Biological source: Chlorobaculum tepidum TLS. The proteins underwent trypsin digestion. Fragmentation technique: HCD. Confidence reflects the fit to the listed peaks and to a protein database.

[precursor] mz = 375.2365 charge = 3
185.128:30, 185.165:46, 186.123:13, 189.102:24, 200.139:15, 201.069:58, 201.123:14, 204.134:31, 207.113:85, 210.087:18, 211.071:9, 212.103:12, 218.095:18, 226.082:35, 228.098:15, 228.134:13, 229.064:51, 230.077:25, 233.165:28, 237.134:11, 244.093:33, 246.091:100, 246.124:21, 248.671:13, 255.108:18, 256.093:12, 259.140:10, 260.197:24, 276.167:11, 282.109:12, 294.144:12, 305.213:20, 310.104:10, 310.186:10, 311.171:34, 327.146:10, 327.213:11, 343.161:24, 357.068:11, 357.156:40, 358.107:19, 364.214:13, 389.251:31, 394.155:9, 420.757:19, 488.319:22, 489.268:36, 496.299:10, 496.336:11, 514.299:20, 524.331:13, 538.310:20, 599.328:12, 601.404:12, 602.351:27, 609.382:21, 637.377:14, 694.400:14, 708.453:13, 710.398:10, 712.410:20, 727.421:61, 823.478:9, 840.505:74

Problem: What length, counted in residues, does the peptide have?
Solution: A total of 11 residues.

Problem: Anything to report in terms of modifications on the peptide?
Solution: No modification to report.

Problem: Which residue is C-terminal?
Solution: K, that is, lysine.

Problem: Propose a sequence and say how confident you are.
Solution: LAVLGRPNVGK
ID confidence: 0.99

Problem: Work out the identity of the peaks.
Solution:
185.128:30 b2, 185.165:46 ?, 186.123:13 y2-H2O, 189.102:24 ?, 200.139:15 ?, 201.069:58 ?, 201.123:14 ?, 204.134:31 y2, 207.113:85 ?, 210.087:18 ?, 211.071:9 ?, 212.103:12 ?, 218.095:18 ?, 226.082:35 ?, 228.098:15 ?, 228.134:13 ?, 229.064:51 ?, 230.077:25 ?, 233.165:28 ?, 237.134:11 ?, 244.093:33 ?, 246.091:100 ?, 246.124:21 ?, 248.671:13 ?, 255.108:18 ?, 256.093:12 ?, 259.140:10 ?, 260.197:24 ?, 276.167:11 ?, 282.109:12 ?, 294.144:12 ?, 305.213:20 ?, 310.104:10 ?, 310.186:10 ?, 311.171:34 ?, 327.146:10 ?, 327.213:11 ?, 343.161:24 ?, 357.068:11 ?, 357.156:40 ?, 358.107:19 ?, 364.214:13 y7 2+, 389.251:31 ?, 394.155:9 ?, 420.757:19 y8 2+, 488.319:22 ?, 489.268:36 ?, 496.299:10 ?, 496.336:11 ?, 514.299:20 y5, 524.331:13 ?, 538.310:20 ?, 599.328:12 ?, 601.404:12 ?, 602.351:27 ?, 609.382:21 ?, 637.377:14 ?, 694.400:14 ?, 708.453:13 ?, 710.398:10 y7-NH3, 712.410:20 ?, 727.421:61 y7, 823.478:9 y8-NH3, 840.505:74 y8

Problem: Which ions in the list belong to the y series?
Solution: y2, y5, y7 and y8.

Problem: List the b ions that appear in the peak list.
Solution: b2.